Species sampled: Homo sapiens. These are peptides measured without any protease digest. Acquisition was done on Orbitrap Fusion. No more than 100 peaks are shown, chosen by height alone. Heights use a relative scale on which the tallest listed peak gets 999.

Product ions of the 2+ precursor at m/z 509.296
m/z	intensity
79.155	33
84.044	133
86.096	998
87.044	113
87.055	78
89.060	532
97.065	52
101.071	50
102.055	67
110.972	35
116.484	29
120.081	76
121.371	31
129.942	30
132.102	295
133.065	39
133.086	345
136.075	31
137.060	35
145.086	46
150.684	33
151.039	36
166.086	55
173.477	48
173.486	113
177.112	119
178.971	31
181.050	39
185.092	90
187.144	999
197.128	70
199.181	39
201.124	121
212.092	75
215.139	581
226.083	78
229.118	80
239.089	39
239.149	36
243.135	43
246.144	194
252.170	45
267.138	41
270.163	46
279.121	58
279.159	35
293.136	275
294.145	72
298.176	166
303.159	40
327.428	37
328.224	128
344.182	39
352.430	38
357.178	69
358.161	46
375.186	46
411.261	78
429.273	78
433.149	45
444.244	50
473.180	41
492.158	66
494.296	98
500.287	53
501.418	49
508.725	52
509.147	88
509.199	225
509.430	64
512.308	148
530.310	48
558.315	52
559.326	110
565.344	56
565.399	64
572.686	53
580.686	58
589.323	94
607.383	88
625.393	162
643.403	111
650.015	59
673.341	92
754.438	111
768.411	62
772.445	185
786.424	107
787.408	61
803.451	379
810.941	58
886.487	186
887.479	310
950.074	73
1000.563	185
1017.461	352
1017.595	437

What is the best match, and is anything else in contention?
TIITTLENL (prob. 99%)

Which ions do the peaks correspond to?
132.102 y1, 246.144 y2, 375.186 y3, 589.323 y5, 803.451 y7, 215.139 b2, 328.224 b3, 429.273 b4, 643.403 b6, 772.445 b7, 886.487 b8, 229.118 y2-NH3, 357.178 y3-H2O, 358.161 y3-NH3, 673.341 y6-NH3, 786.424 y7-NH3, 197.128 b2-H2O, 411.261 b4-H2O, 512.308 b5-H2O, 625.393 b6-H2O, 754.438 b7-H2O, 187.144 a2, 500.287 precursor-H2O^2, 243.135 internal LE, 344.182 internal TLE, 84.044 immonium E-H2O, 86.096 immonium L/I, 87.055 immonium N, 102.055 immonium E

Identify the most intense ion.
At m/z 187.144: a2, corresponding to the first 2 residues (TI), charge 1+, minus CO.

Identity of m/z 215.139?
The ion b2 accounts for m/z 215.139: the first 2 residues (TI), charge 1+.

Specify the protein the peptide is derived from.
Cytoplasmic dynein 1 heavy chain 1 (DYNC1H1, Q14204), residues 3765 to 3773.